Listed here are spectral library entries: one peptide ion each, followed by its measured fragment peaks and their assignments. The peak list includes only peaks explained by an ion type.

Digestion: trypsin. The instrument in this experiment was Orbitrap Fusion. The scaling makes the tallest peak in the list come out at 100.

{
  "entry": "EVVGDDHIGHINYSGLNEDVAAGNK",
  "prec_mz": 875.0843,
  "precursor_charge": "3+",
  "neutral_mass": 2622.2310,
  "peaks": {"201.1227": [100, "a2+"], "211.1069": [19, "b2-H2O+"], "229.1176": [56, "b2+"], "308.1710": [34, "internal-HIG"], "318.1764": [34, "y3+"], "389.2142": [33, "y4+"], "460.2515": [37, "y5+"], "521.2420": [23, "b10-H2O++"], "530.2494": [33, "b10++"], "559.3214": [26, "y6+"], "634.8056": [40, "b12-H2O++"], "643.8110": [28, "b12++"], "674.3458": [36, "y7+"], "716.3384": [19, "b13-H2O++"], "725.3419": [31, "b13++"], "788.3649": [30, "b15-H2O++"], "799.0450": [21, "y23+++"], "799.3818": [36, "y23+++ isotope"], "803.3887": [26, "y8+"], "869.0830": [67, "parent-H2O+++"], "917.4308": [71, "y9+"], "1030.5050": [19, "y10+"], "1059.4869": [27, "b10+"], "1087.5345": [65, "y11+"], "1148.5319": [69, "y22++"], "1174.5665": [75, "y12+"], "1198.0654": [64, "y23++"], "1337.6371": [32, "y13+"], "1451.6733": [39, "y14+"]}
}
Certainty: firm

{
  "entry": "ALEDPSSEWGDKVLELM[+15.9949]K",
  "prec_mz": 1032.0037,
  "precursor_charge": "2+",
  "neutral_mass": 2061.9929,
  "peaks": {"157.1327": [17, "a2+"], "185.1275": [18, "b2+"], "294.1469": [15, "y2+"], "407.2307": [21, "y3+"], "429.1968": [10, "b4+"], "536.2747": [10, "y4+"], "649.3537": [10, "y5+"], "748.4187": [6, "y6+"], "785.9069": [31, "y14-CH4SO++"], "809.4081": [11, "y14-NH3++"], "812.5146": [6, "y7-CH4SO+"], "817.9080": [100, "y14++"], "829.3607": [13, "b8+"], "875.4272": [11, "y15++"], "875.9243": [16, "y15++ isotope"], "930.9374": [8, "y16-H2O++"], "939.9359": [14, "y16++"], "984.5666": [8, "y9-CH4SO+"], "1000.0005": [79, "parent-CH4SO++"], "1015.4349": [9, "b9+"], "1022.9889": [9, "parent-H2O++"], "1048.5592": [16, "y9+"], "1170.6387": [11, "y10-CH4SO+"], "1234.6429": [19, "y10+"], "1527.7136": [9, "b14+"], "1537.7460": [5, "y13+"], "1634.8074": [11, "y14+"], "1656.7540": [9, "b15+"]}
}
Certainty: firm

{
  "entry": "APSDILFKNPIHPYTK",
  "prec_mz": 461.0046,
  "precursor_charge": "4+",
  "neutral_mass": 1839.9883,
  "peaks": {"147.1124": [17, "y1+"], "248.1607": [16, "y2+"], "254.6419": [37, "y4++"], "276.1701": [16, "internal-FK"], "300.1191": [26, "internal-PSD"], "316.1511": [19, "internal-SDI"], "374.2420": [19, "internal-ILF"], "411.2245": [17, "y3+"], "413.2039": [23, "internal-PSDI"], "428.2419": [30, "y7++"], "443.2462": [96, "y15++++"], "443.4964": [58, "y15++++ isotope"], "485.2655": [22, "y8++"], "508.2777": [100, "y4+"], "526.2859": [20, "internal-PSDIL"], "549.3164": [34, "y9++"], "558.3079": [26, "y14+++"], "590.6597": [20, "y15+++"], "622.8444": [30, "y10++"], "627.3276": [27, "y5-H2O+"], "645.3399": [45, "y5+"], "679.3852": [21, "y11++"], "855.4743": [46, "y7+"], "969.5157": [25, "y8+"]}
}
Certainty: firm

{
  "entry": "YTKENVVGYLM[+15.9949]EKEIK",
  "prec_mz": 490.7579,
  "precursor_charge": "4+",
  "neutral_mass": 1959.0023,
  "peaks": {"260.1969": [30, "y2+"], "265.1172": [21, "b2+"], "397.2145": [29, "y6++"], "453.7509": [22, "y7++"], "531.7980": [28, "y9-CH4SO++"], "535.2869": [30, "y8++"], "563.7964": [100, "y9++"], "613.3267": [26, "y10++"], "636.3017": [38, "b5+"], "711.3674": [31, "y12-NH3++"], "735.3693": [53, "b6+"], "906.4910": [20, "y7+"]}
}
Certainty: firm